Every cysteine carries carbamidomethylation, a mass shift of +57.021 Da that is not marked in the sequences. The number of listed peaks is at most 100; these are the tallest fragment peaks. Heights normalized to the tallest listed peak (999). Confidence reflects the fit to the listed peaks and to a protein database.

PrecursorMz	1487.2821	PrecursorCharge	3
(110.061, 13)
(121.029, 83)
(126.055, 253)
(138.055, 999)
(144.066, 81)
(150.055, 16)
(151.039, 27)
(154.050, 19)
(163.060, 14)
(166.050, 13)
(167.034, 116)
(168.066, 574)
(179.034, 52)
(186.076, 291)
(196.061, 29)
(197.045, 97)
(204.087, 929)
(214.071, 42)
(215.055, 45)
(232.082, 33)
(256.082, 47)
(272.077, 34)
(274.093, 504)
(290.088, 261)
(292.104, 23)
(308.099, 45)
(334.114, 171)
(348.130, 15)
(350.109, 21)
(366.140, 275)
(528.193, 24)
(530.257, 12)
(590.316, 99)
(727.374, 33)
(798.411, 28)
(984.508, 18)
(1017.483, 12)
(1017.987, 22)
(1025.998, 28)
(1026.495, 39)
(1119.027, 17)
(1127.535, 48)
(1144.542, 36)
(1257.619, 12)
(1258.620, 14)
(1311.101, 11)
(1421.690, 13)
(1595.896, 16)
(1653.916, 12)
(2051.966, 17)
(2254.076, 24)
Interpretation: SSLNQTYICSVAHPASSTK carrying about 2409 Da of N-glycan of unsettled composition [90%]
What each peak is: y6 590.316, y7 727.374, y8 798.411, y10 984.508, y11 1144.542, y12 1257.619, b5 530.257, HexNAc fragment 138.055, HexNAc fragment 144.066, HexNAc-2H2O 168.066, HexNAc-H2O 186.076, HexNAc 204.087, NeuAc-H2O 274.093, NeuAc 292.104, HexHexNAc 366.140, Hex2HexNAc 528.193, Y0(2+) 1025.998, Y1 2254.076, Y0(2+) M+1 1026.495, y12 M+1 1258.620

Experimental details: Taxon: Equus caballus. The sample: material: synovial fluid; extract: native (no depletion). Proteins were subjected to digestion with trypsin. Note that the instrument was Q Exactive.